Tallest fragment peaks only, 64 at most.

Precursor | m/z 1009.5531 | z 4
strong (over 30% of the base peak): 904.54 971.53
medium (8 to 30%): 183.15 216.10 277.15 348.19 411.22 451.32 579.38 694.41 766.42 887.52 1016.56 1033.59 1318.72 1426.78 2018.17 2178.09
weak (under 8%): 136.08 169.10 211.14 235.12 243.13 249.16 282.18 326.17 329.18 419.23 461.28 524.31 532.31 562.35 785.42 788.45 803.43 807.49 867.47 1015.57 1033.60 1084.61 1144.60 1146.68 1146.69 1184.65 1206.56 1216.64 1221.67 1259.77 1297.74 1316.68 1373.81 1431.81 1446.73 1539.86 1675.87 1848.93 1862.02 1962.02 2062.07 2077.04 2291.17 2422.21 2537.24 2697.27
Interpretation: YIAIASTTVETAEPEK[+304.2071]EVEPALELLEPIDQK[+304.2071]
Posterior probability: 0.90
Modifications: a TMTpro tag on K16 and a TMTpro tag on K31
Elemental formula: C169[13C]14H298N36[15N]4O60
Order not fixed by the main ion series: Y1-I2, S6-L24
Fragment ions:
immonium Y: 136.08
internal-PA: 169.10
internal-PI-CO: 183.15
internal-PI: 211.14
internal-LE: 243.13
a(2): 249.16
b(2): 277.15
internal-PAL: 282.18
internal-VEP: 326.17
b(3): 348.19
internal-EPAL: 411.22
y(1): 451.32
b(4): 461.28
internal-PALEL: 524.31
b(5): 532.31
y(2)-NH3: 562.35
y(2): 579.38
y(3): 694.41
internal-EPEK[+304.2071]: 788.45
b(8)-H2O: 803.43
y(4): 807.49
y(5)-NH3: 887.52
y(5): 904.54
y(6)-H2O: 1015.57
y(6)-NH3: 1016.56
y(6): 1033.59
y(7): 1146.68

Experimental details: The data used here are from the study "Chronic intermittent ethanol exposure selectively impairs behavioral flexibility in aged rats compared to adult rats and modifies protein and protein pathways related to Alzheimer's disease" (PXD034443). The material is from Rattus norvegicus. Recorded for this sample: material: hippocampus; time: young adult (8 weeks old at start); tmt mix: ethanol gavage and water gavage rats; fraction: 15. The protease here was trypsin. MS/MS acquired on Q Exactive HF.